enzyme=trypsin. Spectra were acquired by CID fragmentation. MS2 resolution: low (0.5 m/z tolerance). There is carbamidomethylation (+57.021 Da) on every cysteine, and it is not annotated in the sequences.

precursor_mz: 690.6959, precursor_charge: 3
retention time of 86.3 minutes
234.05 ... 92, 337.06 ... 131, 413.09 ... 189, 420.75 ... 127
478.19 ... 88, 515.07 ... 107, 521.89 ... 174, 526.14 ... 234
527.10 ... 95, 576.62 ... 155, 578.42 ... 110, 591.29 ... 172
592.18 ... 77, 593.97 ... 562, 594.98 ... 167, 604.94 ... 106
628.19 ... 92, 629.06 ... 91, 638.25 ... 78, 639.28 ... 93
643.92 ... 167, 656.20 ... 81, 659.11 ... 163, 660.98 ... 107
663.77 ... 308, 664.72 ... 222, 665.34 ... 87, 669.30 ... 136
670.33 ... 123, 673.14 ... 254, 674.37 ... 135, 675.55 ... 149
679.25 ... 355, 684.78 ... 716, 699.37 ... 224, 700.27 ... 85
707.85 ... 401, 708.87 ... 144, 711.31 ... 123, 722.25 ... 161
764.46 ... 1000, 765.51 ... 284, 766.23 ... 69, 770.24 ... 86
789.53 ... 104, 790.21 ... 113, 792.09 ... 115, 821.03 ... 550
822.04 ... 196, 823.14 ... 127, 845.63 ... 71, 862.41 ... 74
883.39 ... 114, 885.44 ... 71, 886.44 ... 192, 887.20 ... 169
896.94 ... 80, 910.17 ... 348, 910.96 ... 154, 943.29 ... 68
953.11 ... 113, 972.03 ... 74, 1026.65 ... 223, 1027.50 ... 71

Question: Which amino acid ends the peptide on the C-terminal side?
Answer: K, that is, lysine.

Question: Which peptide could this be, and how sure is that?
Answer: QGLMLLQMLSDLHVQESK
Confidence: very strong

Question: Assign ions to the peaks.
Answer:
234.05 y2
413.09 b4-NH3
420.75 y7^2+
515.07 b9^2+
521.89 y9^2+
578.42 y10^2+
638.25 b6-H2O
639.28 b6-NH3
643.92 y11^2+
656.20 b6
684.78 p-H2O^3+
707.85 y12^2+
764.46 y13^2+
821.03 y14^2+
845.63 b15-H2O^2+
886.44 y15^2+
910.17 b16-H2O^2+
943.29 y16^2+

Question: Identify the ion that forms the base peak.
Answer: m/z 764.46 is assigned as y13^2+, that is, the last 13 residues (LQMLSDLHVQESK), charge 2+.

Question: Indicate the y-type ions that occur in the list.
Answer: y2, y7, y9, y10, y11, y12, y13, y14, y15 and y16.

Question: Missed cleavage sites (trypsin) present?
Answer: It has none.